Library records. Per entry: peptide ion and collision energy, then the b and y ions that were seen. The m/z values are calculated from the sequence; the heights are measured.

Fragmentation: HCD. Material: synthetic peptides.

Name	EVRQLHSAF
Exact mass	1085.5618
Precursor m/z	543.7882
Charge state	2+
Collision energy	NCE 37
#	Product m/z	I(rel)	ion
1	166.086	370	y1+
2	229.118	30	b2+
3	237.123	120	y2+
4	382.214	710	b6++
5	385.219	110	b3+
6	425.730	510	b7++
7	429.733	40	y7++
8	461.249	140	b8++
9	513.278	270	b4+
10	626.362	1000	b5+
11	763.421	320	b6+
12	858.458	40	y7+
$$$$

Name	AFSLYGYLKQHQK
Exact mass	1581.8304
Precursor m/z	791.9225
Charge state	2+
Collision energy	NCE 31
#	Product m/z	I(rel)	ion
1	147.113	70	y1+
2	219.113	520	b2+
3	275.171	190	y2+
4	306.145	820	b3+
5	391.238	150	y6++
6	412.230	350	y3+
7	419.229	140	b4+
8	472.769	30	y7++
9	501.280	90	y8++
10	522.282	130	b9++
11	540.289	250	y4+
12	582.292	30	b5+
13	582.812	290	y9++
14	639.354	180	y10++
15	654.840	50	b11++
16	668.384	330	y5+
17	682.870	440	y11++
18	718.870	180	b12++
19	756.404	110	y12++
20	781.468	340	y6+
21	802.377	40	b7+
22	915.461	20	b8+
23	944.531	170	y7+
24	1001.553	1000	y8+
25	1043.556	20	b9+
26	1164.616	650	y9+
27	1171.615	110	b10+
28	1277.700	100	y10+
29	1308.674	100	b11+
30	1364.732	180	y11+
$$$$

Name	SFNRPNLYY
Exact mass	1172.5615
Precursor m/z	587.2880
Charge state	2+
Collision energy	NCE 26
#	Product m/z	I(rel)	ion
1	182.081	340	y1+
2	235.108	50	b2+
3	345.145	330	y2+
4	358.677	20	b6++
5	415.219	320	b7++
6	496.751	260	b8++
7	505.252	100	b4+
8	669.324	50	y5+
9	716.347	130	b6+
10	825.425	20	y6+
11	829.432	1000	b7+
12	939.468	210	y7+
13	992.495	540	b8+
$$$$

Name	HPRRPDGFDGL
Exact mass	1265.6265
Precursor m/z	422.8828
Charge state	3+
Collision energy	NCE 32
#	Product m/z	I(rel)	ion
1	132.102	280	y1+
2	189.123	80	y2+
3	235.119	30	b2+
4	380.204	320	b6++
5	408.715	110	b7++
6	482.249	160	b8++
7	539.763	1000	b9++
8	565.291	40	y10++
9	568.273	870	b10++
$$$$

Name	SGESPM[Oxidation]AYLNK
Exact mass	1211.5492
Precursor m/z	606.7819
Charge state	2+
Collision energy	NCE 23
#	Product m/z	I(rel)	ion
1	145.061	180	b2+
2	147.113	80	y1+
3	261.156	210	y2+
4	274.103	400	b3+
5	361.135	390	b4+
6	374.240	230	y3+
7	426.718	550	y7++
8	458.188	20	b5+
9	470.234	370	y8++
10	534.755	80	y9++
11	537.303	140	y4+
12	563.266	50	y10++
13	605.224	60	b6+
14	608.340	120	y5+
15	676.261	80	b7+
16	755.376	50	y6+
17	839.324	110	b8+
18	852.428	1000	y7+
19	939.460	580	y8+
20	952.408	120	b9+
21	1066.451	60	b10+
22	1068.503	60	y9+
$$$$

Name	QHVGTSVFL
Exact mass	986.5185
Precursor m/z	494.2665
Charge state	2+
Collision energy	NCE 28
#	Product m/z	I(rel)	ion
1	132.102	590	y1+
2	266.125	120	b2+
3	279.170	1000	y2+
4	355.185	50	b7++
5	365.193	120	b3+
6	428.719	10	b8++
7	523.262	70	b5+
8	610.294	240	b6+
9	709.363	940	b7+
10	856.431	360	b8+
$$$$

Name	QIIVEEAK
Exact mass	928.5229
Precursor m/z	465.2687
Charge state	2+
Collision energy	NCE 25
#	Product m/z	I(rel)	ion
1	147.113	90	y1+
2	218.150	310	y2+
3	242.150	170	b2+
4	288.155	40	y5++
5	344.697	340	y6++
6	347.193	150	y3+
7	355.234	30	b3+
8	476.235	680	y4+
9	575.304	960	y5+
10	688.388	1000	y6+
11	783.425	10	b7+
12	801.472	50	y7+
$$$$

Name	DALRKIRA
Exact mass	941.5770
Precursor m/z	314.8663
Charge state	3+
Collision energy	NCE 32
#	Product m/z	I(rel)	ion
1	187.071	30	b2+
2	246.156	90	y2+
3	322.222	120	y5++
4	359.240	160	y3+
5	378.764	1000	y6++
6	414.282	370	y7++
7	487.335	180	y4+
$$$$

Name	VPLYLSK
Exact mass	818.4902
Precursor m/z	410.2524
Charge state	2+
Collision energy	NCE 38
#	Product m/z	I(rel)	ion
1	147.113	310	y1+
2	197.128	100	b2+
3	234.145	1000	y2+
4	310.213	10	b3+
5	347.229	470	y3+
6	360.718	220	y6++
7	510.292	570	y4+
8	623.376	510	y5+
9	720.429	160	y6+
$$$$

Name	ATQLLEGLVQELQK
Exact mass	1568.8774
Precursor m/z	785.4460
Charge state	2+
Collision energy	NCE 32
#	Product m/z	I(rel)	ion
1	147.113	160	y1+
2	173.092	100	b2+
3	275.171	200	y2+
4	301.151	1000	b3+
5	388.255	300	y3+
6	414.235	750	b4+
7	517.298	370	y4+
8	527.319	170	b5+
9	645.357	470	y5+
10	713.383	70	b7+
11	744.425	470	y6+
12	826.467	60	b8+
13	857.509	160	y7+
14	914.531	1000	y8+
15	925.535	30	b9+
16	1043.573	910	y9+
17	1053.594	10	b10+
18	1156.657	610	y10+
19	1269.741	230	y11+
20	1397.800	20	y12+
$$$$

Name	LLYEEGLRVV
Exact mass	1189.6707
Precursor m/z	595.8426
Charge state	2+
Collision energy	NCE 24
#	Product m/z	I(rel)	ion
1	118.086	10	y1+
2	217.155	70	y2+
3	227.175	460	b2+
4	373.256	100	y3+
5	390.239	110	b3+
6	482.759	380	y8++
7	486.340	40	y4+
8	487.769	170	b8++
9	519.281	70	b4+
10	537.303	130	b9++
11	539.301	60	y9++
12	543.361	260	y5+
13	648.324	50	b5+
14	672.404	330	y6+
15	705.345	20	b6+
16	801.446	350	y7+
17	818.429	20	b7+
18	964.510	1000	y8+
19	974.531	100	b8+
20	1073.599	20	b9+
21	1077.594	80	y9+
$$$$